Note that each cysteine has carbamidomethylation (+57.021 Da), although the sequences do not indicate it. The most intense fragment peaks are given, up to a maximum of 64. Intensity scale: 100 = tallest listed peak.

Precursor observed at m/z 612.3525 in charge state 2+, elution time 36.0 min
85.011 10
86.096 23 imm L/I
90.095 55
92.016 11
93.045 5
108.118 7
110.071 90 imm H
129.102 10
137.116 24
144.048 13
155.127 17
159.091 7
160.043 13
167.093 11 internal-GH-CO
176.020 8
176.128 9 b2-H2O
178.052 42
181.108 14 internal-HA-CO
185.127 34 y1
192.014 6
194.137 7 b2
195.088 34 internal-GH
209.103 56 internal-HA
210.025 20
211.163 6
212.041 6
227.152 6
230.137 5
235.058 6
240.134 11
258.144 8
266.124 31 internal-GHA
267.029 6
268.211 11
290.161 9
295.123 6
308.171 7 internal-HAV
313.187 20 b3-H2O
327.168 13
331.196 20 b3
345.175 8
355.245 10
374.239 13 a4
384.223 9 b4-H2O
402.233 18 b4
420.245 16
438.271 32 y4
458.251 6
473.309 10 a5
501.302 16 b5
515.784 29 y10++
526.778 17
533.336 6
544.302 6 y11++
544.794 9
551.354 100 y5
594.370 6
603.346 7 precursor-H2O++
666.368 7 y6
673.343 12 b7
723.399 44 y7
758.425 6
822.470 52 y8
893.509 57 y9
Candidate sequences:
1) K[Label:13C(6)15N(2)]GHAVGDIPGVR[Label:13C(6)15N(4)] | firm
Mods: a heavy SILAC label on K1 and a heavy SILAC label on R12; Molecular formula: C40[13C]12H88N12[15N]6O15; Calculated monoisotopic mass: 1222.6901 Da; Error: +0.3 ppm; Share of listed intensity explained: 64%; Cleavages seen: 9 of 11; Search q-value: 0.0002; Protein: Small ribosomal subunit protein uS12 (RPS23, P62266); Protein positions: 108-119; Observed mass: 1222.690 Da; Residues the ladder does not order: P9-V11

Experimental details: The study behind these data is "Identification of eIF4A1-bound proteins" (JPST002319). Source species: Homo sapiens. For digestion, trypsin was used. For these measurements the instrument was Q Exactive.